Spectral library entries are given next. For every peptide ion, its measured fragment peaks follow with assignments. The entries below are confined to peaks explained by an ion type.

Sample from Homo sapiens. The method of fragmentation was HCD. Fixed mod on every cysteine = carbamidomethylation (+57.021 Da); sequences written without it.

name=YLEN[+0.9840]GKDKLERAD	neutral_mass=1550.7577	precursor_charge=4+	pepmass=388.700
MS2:
1) 102.055/11 imm E
2) 136.076/100 imm Y
3) 249.160/12 a2
4) 301.151/4 internal-N[+0.9840]GK
5) 344.520/7 y9³⁺
6) 361.184/4 y3
7) 490.227/14 y4
8) 516.279/16 y9²⁺
9) 565.281/7 y10-NH3²⁺
10) 573.791/22 y10²⁺
11) 603.309/16 y5
12) 629.304/13 y11-H2O²⁺
13) 638.313/11 y11²⁺
14) 731.401/11 y6
15) 846.436/13 y7
Chance of being right: 0.99

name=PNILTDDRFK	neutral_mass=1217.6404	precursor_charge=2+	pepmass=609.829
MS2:
1) 120.081/11 imm F
2) 129.103/16 y1-H2O
3) 130.087/4 y1-NH3
4) 147.113/5 y1
5) 184.109/12 a2
6) 200.140/8 internal-NI-CO
7) 212.103/100 b2
8) 228.136/4 internal-NI
9) 294.182/2 y2
10) 297.193/6 a3
11) 325.188/42 b3
12) 410.277/3 a4
13) 438.271/5 b4
14) 450.284/11 y3
15) 565.311/21 y4
16) 680.336/10 y5
17) 763.371/4 y6-H2O
18) 764.363/2 y6-NH3
19) 781.386/45 y6
20) 876.452/5 y7-H2O
21) 894.470/45 y7
22) 989.536/3 y8-H2O
23) 1007.556/23 y8
24) 1104.576/3 y9-NH3
25) 1121.597/16 y9
Chance of being right: 0.99

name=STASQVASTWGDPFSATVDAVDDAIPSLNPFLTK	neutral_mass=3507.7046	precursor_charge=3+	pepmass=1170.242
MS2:
1) 242.112/3 b3-H2O
2) 245.127/1 internal-PF
3) 248.160/4 y2
4) 260.124/1 b3
5) 286.140/1 internal-VDA
6) 302.097/1 internal-DDA
7) 330.127/1 internal-VDD
8) 386.203/3 internal-ASQV
9) 401.166/3 internal-DAVD
10) 412.219/5 internal-PSLN
11) 475.213/3 b5
12) 508.791/4 y9²⁺
13) 556.271/3 b6-H2O
14) 574.281/8 b6
15) 605.364/14 y5
16) 627.307/4 b7-H2O
17) 645.316/6 b7
18) 714.335/1 b8-H2O
19) 719.408/8 y6
20) 732.352/4 b8
21) 815.386/4 b9-H2O
22) 919.524/3 y8
23) 998.551/3 y9-H2O
24) 1001.463/5 b10-H2O
25) 1016.575/100 y9
26) 1019.474/1 b10
27) 1076.486/3 b11
28) 1129.658/10 y10
29) 1191.532/9 b12
30) 1200.689/3 y11
31) 1315.710/3 y12
32) 1430.763/10 y13
33) 1435.631/3 b14
34) 1529.792/3 y14
35) 1715.875/3 y16
36) 1915.972/1 y18
Chance of being right: 0.99

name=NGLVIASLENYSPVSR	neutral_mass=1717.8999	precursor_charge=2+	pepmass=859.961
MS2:
1) 144.077/4 a2
2) 172.072/29 b2
3) 175.119/24 y1
4) 185.165/4 internal-LV-CO
5) 213.160/7 internal-LV
6) 257.161/15 a3
7) 262.151/3 y2
8) 267.145/4 b3-H2O
9) 268.129/6 b3-NH3
10) 270.181/4 internal-GLV
11) 278.114/5 internal-NY
12) 285.156/100 b3
13) 356.230/3 a4
14) 367.198/6 b4-NH3
15) 384.225/27 b4
16) 441.245/7 y4-NH3
17) 458.272/15 y4
18) 545.306/14 y5
19) 708.369/9 y6
20) 822.412/23 y7
21) 951.455/25 y8
22) 1064.539/19 y9
23) 1151.571/58 y10
24) 1204.592/4 y11-H2O
25) 1222.607/77 y11
26) 1317.678/4 y12-H2O
27) 1335.692/60 y12
28) 1434.760/23 y13
Chance of being right: 0.99